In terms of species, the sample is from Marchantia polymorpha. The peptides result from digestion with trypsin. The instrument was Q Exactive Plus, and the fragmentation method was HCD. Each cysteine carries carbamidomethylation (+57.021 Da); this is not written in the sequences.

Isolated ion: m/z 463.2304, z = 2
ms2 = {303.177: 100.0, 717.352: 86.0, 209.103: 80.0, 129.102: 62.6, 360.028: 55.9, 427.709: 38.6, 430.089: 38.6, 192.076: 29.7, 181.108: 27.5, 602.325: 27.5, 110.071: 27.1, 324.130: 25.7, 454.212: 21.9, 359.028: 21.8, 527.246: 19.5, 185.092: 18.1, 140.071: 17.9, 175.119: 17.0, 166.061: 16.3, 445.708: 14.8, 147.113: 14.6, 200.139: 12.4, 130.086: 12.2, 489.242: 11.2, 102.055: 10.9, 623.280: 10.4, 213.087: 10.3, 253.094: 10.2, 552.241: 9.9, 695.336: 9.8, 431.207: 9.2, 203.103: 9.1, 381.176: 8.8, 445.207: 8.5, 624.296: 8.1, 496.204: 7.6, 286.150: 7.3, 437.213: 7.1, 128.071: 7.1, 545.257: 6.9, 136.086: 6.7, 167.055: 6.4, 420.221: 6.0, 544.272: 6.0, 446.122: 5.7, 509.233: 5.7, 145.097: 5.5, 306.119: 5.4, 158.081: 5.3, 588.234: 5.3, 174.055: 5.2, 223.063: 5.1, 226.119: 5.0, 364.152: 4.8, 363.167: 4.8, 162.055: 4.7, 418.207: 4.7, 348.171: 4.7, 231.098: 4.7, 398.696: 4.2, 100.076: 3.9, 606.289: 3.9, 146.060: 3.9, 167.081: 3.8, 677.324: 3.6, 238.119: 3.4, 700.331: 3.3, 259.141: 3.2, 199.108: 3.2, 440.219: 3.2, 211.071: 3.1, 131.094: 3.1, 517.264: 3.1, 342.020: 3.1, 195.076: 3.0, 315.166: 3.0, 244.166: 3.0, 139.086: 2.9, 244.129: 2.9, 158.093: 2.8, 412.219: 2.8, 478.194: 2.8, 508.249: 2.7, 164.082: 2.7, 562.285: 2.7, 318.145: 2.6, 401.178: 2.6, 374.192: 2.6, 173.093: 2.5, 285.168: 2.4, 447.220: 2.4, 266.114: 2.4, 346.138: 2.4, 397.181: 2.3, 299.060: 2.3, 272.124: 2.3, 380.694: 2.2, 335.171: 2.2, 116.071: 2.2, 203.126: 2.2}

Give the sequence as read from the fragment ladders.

For precursor m/z 463.2304 and charge 2+: neutral mass 924.446 Da.

With water plus a proton (19.018) as the starting point, the y ladder from the C-terminus reads:
y1 175.119: +156.101 = R
y2 303.177: +128.058 = Q
y3 418.207: +115.030 = D
y4 489.242: +71.035 = A
y5 602.325: +113.083 = L/I
y6 717.352: +115.027 = D
MH+ minus the last y ion: 208.10 = a gap (could be A + H, in either order)

Beginning at a proton (1.007), read the b ions from the N-terminus:
b2 209.103: +208.096 = a gap (could be A + H, in either order)
b3 324.130: +115.027 = D
b4 437.213: +113.083 = L/I
b5 508.249: +71.036 = A
b6 623.280: +115.031 = D
Last b -> MH+ - H2O (whole peptide): 284.16 = a gap (could be Q + R, in either order)

Partial sequence: [208.096 Da]DLADQR. Mass does not tell L from I, so L stands for either.

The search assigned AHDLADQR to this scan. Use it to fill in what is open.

The gap of 208.096 is AH, calculated 208.096.
Its calculated mass is 924.441 Da, and the precursor gives 924.446.

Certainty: 0.90
Explained peaks: 110.071: imm(H), 158.093: y1-NH3+, 175.119: y1+, 181.108: a2+, 209.103: b2+, 253.094: int(HD), 285.168: y2-H2O+, 286.150: y2-NH3+, 303.177: y2+, 306.119: b3-H2O+, 324.130: b3+, 401.178: y3-NH3+, 418.207: y3+, 427.709: y7++, 437.213: b4+, 489.242: y4+, 508.249: b5+, 602.325: y5+, 623.280: b6+, 700.331: y6-NH3+, 717.352: y6+